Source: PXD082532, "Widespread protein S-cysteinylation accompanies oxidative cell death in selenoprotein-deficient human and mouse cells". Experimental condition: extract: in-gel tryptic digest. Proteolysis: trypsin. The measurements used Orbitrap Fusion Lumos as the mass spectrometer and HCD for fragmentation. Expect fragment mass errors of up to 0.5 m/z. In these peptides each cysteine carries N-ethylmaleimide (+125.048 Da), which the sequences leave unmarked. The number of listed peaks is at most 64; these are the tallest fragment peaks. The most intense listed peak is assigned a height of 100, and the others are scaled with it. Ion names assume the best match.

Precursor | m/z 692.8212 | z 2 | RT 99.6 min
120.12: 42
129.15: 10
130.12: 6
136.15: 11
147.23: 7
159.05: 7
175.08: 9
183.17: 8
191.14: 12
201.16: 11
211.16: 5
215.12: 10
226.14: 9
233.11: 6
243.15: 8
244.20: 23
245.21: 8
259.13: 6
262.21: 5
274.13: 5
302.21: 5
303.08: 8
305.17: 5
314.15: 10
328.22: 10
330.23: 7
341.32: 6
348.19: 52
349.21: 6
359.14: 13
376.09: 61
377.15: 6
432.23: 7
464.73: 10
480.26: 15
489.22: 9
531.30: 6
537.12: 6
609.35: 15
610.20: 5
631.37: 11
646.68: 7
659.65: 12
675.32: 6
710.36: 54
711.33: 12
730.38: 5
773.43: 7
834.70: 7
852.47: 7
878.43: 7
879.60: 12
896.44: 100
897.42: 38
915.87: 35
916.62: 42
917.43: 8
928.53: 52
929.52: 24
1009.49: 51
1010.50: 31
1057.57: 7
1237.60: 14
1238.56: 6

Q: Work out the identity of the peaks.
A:
175.08 → y1
480.26 → y4
609.35 → y5
710.36 → y6
896.44 → y7
1009.49 → y8
1237.60 → y9
376.09 → b2
489.22 → b3
675.32 → b4
878.43 → y7-H2O
359.14 → b2-NH3
348.19 → a2
159.05 → immonium W
377.15 → b2 M+1
610.20 → y5 M+1
711.33 → y6 M+1
897.42 → y7 M+1
1010.50 → y8 M+1
1238.56 → y9 M+1

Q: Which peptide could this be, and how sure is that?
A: FCIWTESAFR, 99%